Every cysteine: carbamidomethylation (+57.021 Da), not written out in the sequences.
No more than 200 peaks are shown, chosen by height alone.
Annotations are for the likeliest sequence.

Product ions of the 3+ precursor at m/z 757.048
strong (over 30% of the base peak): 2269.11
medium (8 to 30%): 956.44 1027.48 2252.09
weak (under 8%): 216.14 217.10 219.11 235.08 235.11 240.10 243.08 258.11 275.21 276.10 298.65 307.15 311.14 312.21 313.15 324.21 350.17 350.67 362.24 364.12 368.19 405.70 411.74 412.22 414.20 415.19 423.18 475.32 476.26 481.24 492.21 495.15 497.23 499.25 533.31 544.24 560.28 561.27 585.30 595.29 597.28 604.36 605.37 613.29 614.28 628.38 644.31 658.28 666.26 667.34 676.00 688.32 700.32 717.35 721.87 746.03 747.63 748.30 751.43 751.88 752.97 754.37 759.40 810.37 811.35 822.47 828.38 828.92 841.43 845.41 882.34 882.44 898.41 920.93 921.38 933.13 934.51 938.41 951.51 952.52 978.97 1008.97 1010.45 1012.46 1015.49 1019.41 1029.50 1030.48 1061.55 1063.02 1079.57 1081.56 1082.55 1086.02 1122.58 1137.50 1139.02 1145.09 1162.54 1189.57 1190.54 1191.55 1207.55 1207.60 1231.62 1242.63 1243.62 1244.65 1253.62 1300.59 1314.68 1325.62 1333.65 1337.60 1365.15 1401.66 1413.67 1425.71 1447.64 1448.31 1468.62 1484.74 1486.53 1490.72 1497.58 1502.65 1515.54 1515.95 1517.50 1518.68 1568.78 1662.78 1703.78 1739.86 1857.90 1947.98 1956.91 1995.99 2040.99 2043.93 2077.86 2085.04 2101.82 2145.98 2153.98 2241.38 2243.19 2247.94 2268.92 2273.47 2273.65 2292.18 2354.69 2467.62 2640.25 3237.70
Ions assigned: y(2) at 275.21, y(3) at 362.24, y(4) at 475.32, y(5) at 604.36, y(6) at 751.43, y(7) at 822.47, y(7)(2+) at 411.74, y(8) at 951.51, y(8)(2+) at 476.26, y(9) at 1079.57, y(10) at 1242.63, y(14)(2+) at 828.92, y(16) at 1857.90, y(18)(2+) at 1029.50, b(3) at 313.15, b(4) at 412.22, b(5) at 499.25, b(6) at 613.29, b(7) at 700.32, b(8) at 828.38, b(9) at 956.44, b(10) at 1027.48, b(11) at 1190.54, b(13) at 1447.64, b(14) at 1518.68, y(9)-18 at 1061.55, y(16)-17(2+) at 920.93, y(18)-17 at 2040.99, b(5)-18 at 481.24, b(6)-18 at 595.29, b(8)-18 at 810.37, b(8)-17 at 811.35, b(10)-17 at 1010.45, b(12)-18 at 1300.59, a(6) at 585.30, a(11) at 1162.54, precursor at 2269.11, SQQA internal at 415.19, y(8) iso1 at 952.52
Possible identities:
  QT[-18.0106]TVSNSQQAYQEAFEISKK 0.35
  QTT[-18.0106]VSNSQQAYQEAFEISKK 0.35
  QTTVS[-18.0106]NSQQAYQEAFEISKK 0.05
  QTTVSNS[-18.0106]QQAYQEAFEISKK 0.05
Same sequence; the site is what is uncertain.
Taxon: Homo sapiens | Observed mass: 2268.122 Da

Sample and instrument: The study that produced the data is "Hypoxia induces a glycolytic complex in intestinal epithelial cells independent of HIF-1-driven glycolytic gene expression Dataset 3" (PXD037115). The sample comes from Homo sapiens. Protein digestion was performed with trypsin. The instrument used was Q Exactive. Where isotope peaks gave a fragment's charge, it was converted to its singly charged m/z.